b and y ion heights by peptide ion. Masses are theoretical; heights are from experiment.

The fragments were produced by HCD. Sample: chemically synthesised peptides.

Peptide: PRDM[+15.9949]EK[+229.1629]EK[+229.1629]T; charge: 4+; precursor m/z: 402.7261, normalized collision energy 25
120.066 / 25 y1
185.098 / 4 b3²⁺
258.615 / 12 b4²⁺
323.137 / 41 b5²⁺
334.846 / 68 b6³⁺
369.188 / 12 b3
377.860 / 34 b7³⁺
477.323 / 46 y2
482.316 / 32 y4²⁺
496.946 / 100 b8³⁺
501.766 / 29 b6²⁺
504.281 / 15 y8³⁺
516.224 / 7 b4
546.837 / 8 y5²⁺
566.287 / 6 b7²⁺
606.366 / 37 y3

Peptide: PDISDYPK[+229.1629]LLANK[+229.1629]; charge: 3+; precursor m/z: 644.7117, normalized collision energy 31
213.087 / 56 b2
326.171 / 15 b3
376.276 / 15 y1
413.203 / 6 b4
490.319 / 15 y2
528.230 / 15 b5
561.356 / 41 y3
572.895 / 9 y6²⁺
573.306 / 6 b8²⁺
621.421 / 100 y7²⁺
629.848 / 12 b9²⁺
674.440 / 21 y4
686.390 / 6 b10²⁺
702.953 / 56 y8²⁺
760.466 / 26 y9²⁺
787.524 / 9 y5
803.982 / 71 y10²⁺
860.524 / 32 y11²⁺
918.038 / 29 y12²⁺

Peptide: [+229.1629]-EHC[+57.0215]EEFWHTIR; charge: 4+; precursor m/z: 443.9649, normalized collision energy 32
175.119 / 49 y1
248.639 / 32 b2²⁺
263.658 / 27 y4²⁺
288.203 / 45 y2
328.655 / 22 b3²⁺
356.698 / 4 y5²⁺
359.213 / 67 b1
389.251 / 100 y3
393.176 / 41 b4²⁺
426.529 / 3 y9³⁺
430.232 / 6 y6²⁺
457.697 / 86 b5²⁺
462.203 / 3 b8³⁺
472.216 / 4 y10³⁺
494.754 / 6 y7²⁺
496.272 / 67 b2
526.310 / 69 y4
531.232 / 21 b6²⁺
559.275 / 5 y8²⁺
639.290 / 8 y9²⁺
656.302 / 6 b3
712.389 / 22 y5
785.345 / 4 b4
859.457 / 12 y6
914.388 / 13 b5
988.500 / 9 y7
1061.456 / 10 b6
1117.542 / 2 y8

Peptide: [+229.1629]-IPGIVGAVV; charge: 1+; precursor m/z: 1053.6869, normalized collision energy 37
217.155 / 3 y2
343.254 / 100 b1
440.307 / 3 b2
497.328 / 18 b3
610.413 / 13 b4
709.481 / 4 b5
711.440 / 3 y8
766.502 / 5 b6
837.540 / 5 b7

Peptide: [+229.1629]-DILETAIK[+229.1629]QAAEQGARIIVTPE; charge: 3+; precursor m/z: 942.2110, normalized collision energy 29
245.113 / 100 y2
345.197 / 19 b1
346.161 / 43 y3
458.281 / 13 b2
571.365 / 6 b3
671.921 / 19 b8²⁺
700.408 / 11 b4
735.950 / 26 b9²⁺
771.469 / 33 b10²⁺
806.987 / 20 b11²⁺
827.499 / 78 y7
871.509 / 30 b12²⁺
872.493 / 13 b6
920.528 / 17 y15²⁺
935.538 / 13 b13²⁺
955.557 / 9 y9
977.070 / 6 y16²⁺
985.577 / 6 b7
999.567 / 6 b15²⁺
1012.589 / 6 y17²⁺
1063.113 / 11 y18²⁺
1083.616 / 7 y10
1127.634 / 6 y19²⁺
1190.702 / 22 b18²⁺
1212.658 / 7 y11
1240.236 / 41 b19²⁺
1240.718 / 46 y21²⁺
1283.695 / 9 y12
1290.760 / 44 b20²⁺
1354.733 / 6 y13

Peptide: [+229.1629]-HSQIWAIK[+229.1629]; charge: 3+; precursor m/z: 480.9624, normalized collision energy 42
184.118 / 13 b1²⁺
227.634 / 6 b2²⁺
291.664 / 34 b3²⁺
348.206 / 3 b4²⁺
367.229 / 48 b1
376.276 / 100 y1
441.245 / 2 b5²⁺
454.261 / 41 b2
476.764 / 7 b6²⁺
489.360 / 59 y2
560.397 / 66 y3
582.320 / 77 b3
695.404 / 19 b4
746.476 / 13 y4

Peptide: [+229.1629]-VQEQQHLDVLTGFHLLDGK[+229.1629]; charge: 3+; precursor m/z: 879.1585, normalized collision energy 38
329.239 / 11 b1
376.276 / 35 y1
433.297 / 62 y2
456.279 / 10 y6²⁺
457.297 / 9 b2
490.262 / 25 b6²⁺
546.804 / 14 b7²⁺
548.324 / 23 y3
586.340 / 7 b3
604.317 / 100 b8²⁺
608.848 / 5 y9²⁺
653.851 / 41 b9²⁺
661.408 / 41 y4
710.393 / 10 b10²⁺
714.398 / 14 b4
774.492 / 29 y5
789.428 / 7 b12²⁺
842.457 / 27 b5
862.962 / 5 b13²⁺
911.551 / 13 y6
931.492 / 8 b14²⁺
979.516 / 6 b6
1092.600 / 3 b7
1115.641 / 7 y8
1207.627 / 10 b8
1216.689 / 6 y9
1306.695 / 4 b9
1329.773 / 5 y10

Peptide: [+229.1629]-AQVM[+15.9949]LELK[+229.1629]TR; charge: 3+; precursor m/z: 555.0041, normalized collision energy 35
175.119 / 61 y1
276.167 / 10 y2
301.207 / 31 b1
373.758 / 100 y4²⁺
429.266 / 59 b2
438.279 / 12 y5²⁺
494.821 / 24 y6²⁺
528.334 / 96 b3
633.424 / 8 y3
675.370 / 27 b4
681.902 / 10 y9²⁺
694.423 / 16 b8²⁺
744.947 / 22 b9²⁺
746.509 / 10 y4
788.454 / 6 b5
875.551 / 8 y5
917.496 / 12 b6
988.635 / 8 y6

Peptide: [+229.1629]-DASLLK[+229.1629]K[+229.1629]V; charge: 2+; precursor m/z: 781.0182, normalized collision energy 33
345.197 / 20 b1
416.234 / 9 b2
475.344 / 10 y2
503.266 / 6 b3
543.850 / 7 b6²⁺
573.405 / 4 y6²⁺
608.923 / 100 y7²⁺
722.479 / 39 b7²⁺
729.434 / 11 b5
832.602 / 12 y3
945.686 / 12 y4
1058.770 / 5 y5
1086.692 / 5 b6
1145.802 / 8 y6
1216.839 / 8 y7